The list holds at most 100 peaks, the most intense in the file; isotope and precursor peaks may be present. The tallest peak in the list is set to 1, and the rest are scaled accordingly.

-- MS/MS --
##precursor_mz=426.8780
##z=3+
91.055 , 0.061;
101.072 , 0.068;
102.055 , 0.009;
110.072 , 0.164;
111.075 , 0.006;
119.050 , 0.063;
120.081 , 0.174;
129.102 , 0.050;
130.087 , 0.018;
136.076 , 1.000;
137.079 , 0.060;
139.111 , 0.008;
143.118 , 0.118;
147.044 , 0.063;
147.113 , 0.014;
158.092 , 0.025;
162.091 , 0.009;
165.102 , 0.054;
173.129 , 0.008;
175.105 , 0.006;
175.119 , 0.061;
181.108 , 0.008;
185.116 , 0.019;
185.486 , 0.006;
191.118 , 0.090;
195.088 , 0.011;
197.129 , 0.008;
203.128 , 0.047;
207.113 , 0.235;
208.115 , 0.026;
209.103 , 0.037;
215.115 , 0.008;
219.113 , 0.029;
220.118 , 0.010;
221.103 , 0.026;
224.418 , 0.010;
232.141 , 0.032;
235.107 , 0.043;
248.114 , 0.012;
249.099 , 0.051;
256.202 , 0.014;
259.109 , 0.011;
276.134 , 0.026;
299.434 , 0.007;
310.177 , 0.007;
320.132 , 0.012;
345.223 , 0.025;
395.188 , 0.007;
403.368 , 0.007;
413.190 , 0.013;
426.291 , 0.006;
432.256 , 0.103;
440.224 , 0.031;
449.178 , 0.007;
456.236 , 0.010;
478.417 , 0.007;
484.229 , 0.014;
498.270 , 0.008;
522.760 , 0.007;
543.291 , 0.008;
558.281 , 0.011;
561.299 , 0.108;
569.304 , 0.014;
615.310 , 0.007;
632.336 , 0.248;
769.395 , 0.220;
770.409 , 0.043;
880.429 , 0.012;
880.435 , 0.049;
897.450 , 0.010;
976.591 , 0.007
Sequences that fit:
1. YAFQHAESIGR - confident
Bond coverage: 10 of 10; Observed mass: 1277.612 Da; Order not fixed by the main ion series: none
Peak annotations: 101.072: imm. Q | 102.055: imm. E | 110.072: imm. H | 111.075: imm. H isotope | 120.081: imm. F | 136.076: imm. Y | 137.079: imm. Y isotope | 158.092: y1-NH3 | 175.119: y1 | 181.108: int(HA-CO) | 191.118: int(AF-CO) | 207.113: a2 | 208.115: a2 isotope | 209.103: int(HA) | 215.115: y2-NH3 | 219.113: int(AF) | 220.118: int(AF) isotope | 232.141: y2 | 235.107: b2 | 276.134: int(FQ) | 345.223: y3 | 413.190: int(FQH) | 432.256: y4 | 440.224: y8-H2O++ | 484.229: int(AFQH) | 522.760: y9++ | 543.291: y5-H2O | 558.281: y10++ | 561.299: y5 | 615.310: y6-NH3 | 632.336: y6 | 769.395: y7 | 880.429: y8-NH3 | 897.450: y8

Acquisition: The biological material was derived from Verticillium dahliae JR2. Recorded for this sample: strain: JR2; material: mycelium; medium: potato dextrose medium; time: 5 days growth; extract: GFP-Trap pull-down eluate. Protease used: trypsin. Instrument = Q Exactive HF. Fragment peaks have been charge-reduced to 1+ wherever their charge could be determined.